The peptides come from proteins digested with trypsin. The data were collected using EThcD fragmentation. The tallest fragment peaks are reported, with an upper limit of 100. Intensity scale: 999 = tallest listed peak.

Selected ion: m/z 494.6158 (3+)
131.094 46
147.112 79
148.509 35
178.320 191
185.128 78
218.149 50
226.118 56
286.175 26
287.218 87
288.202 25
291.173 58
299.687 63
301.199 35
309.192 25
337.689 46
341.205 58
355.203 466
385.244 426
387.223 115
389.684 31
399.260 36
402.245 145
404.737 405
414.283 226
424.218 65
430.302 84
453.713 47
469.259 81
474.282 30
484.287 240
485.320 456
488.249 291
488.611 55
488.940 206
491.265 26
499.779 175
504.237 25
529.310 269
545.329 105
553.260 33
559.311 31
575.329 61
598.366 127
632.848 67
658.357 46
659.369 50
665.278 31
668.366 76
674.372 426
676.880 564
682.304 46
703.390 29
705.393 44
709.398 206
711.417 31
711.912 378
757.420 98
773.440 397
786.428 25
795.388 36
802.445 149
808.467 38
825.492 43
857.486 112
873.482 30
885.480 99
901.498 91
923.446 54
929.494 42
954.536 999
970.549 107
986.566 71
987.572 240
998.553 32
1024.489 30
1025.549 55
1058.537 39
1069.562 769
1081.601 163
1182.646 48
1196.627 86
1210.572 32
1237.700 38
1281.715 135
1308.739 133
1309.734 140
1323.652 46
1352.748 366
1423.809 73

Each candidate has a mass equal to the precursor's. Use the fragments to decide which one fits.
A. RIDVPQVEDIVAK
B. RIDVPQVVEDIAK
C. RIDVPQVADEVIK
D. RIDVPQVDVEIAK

Best fit: A
Per candidate, the matched b, y, c and z ions number 40 for A, 32 for B, 29 for C and 32 for D.

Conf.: secure, 99%
Labelled peaks:
131.09,z1
147.11,y1
218.15,y2
226.12,internal PQ
287.22,c2
291.17,b5++
299.69,c5++
301.20,z3
337.69,y6++
355.20,b6++
387.22,y7++
402.25,c3
404.74,b7++
414.28,z4
430.30,y4
469.26,b8++
484.29,b4
488.61,prec-H2O+++
488.94,prec-NH3+++
491.27,y9-NH3++
499.78,y9++
529.31,z5
545.33,y5
598.37,c5
632.85,b11++
658.36,z6
668.37,b12++
674.37,y6
676.88,c12++
709.40,b6
757.42,z7
773.44,y7
808.47,b7
825.49,c7
885.48,z8
901.50,y8
954.54,c8
998.55,y9
1069.56,c9
1081.60,z10
1182.65,c10
1196.63,z11
1281.72,c11
1352.75,c12
Probably mixed in: KYDEELQTWLR, charge 3, m/z 494.25; its peaks: y2 288.20, y3 474.28, y4 575.33, b5 665.28, y5 703.39